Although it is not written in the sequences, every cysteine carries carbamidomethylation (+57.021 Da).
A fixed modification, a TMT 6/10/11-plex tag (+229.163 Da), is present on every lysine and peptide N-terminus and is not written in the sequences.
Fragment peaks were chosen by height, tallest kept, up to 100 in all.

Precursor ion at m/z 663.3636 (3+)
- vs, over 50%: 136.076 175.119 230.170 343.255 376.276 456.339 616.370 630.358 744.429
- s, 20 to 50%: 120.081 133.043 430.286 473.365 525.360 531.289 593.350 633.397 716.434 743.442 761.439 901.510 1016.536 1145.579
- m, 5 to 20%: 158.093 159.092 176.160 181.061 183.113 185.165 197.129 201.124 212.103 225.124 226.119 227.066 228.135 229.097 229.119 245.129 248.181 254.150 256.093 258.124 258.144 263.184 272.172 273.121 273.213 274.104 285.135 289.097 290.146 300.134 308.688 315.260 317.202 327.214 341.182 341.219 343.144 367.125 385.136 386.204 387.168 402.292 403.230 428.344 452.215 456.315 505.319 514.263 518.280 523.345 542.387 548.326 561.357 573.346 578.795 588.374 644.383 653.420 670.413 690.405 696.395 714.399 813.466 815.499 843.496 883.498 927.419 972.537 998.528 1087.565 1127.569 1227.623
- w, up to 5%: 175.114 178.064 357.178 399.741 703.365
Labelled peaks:
175.119 y1
290.146 y2
403.230 y3
531.289 y4
630.358 y5
743.442 y6
901.510 y8
1016.536 y9
1145.579 y10
343.255 b1
456.339 b2
616.370 b3
744.429 b4
843.496 b5
972.537 b6
1087.565 b7
158.093 y1-NH3
273.121 y2-NH3
386.204 y3-NH3
514.263 y4-NH3
883.498 y8-H2O
998.528 y9-H2O
1127.569 b8-NH3
1227.623 b9-H2O
315.260 a1
428.344 a2
588.374 a3
716.434 a4
815.499 a5
201.124 int. VE-CO
228.135 int. QV
229.119 int. VE
256.093 int. DGT-H2O
274.104 int. DGT
289.097 int. CQ
341.219 int. IVQ
357.178 int. QVE
133.043 C(cam) immonium
230.170 whole tag
Assignment: ILCQVEDGTIVQLDR, very high, 99%
Mods: only the fixed ones; Elemental formula: C82[13C]4H147N22[15N]O28S; Calculated monoisotopic mass: 1987.0611 Da; Cleavages seen: 13 of 14; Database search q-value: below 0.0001; Species: Mus musculus; Measured neutral mass: 1987.069 Da

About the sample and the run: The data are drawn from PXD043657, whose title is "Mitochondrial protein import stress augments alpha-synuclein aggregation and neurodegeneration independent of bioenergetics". Species of origin: Mus musculus. Recorded for this sample: material: spinal cord, Triton X-100 insoluble fraction; extract: 0.5% Triton X-100 insoluble fraction. Peptides were produced with trypsin as the protease. Spectra were acquired on Orbitrap Fusion Lumos.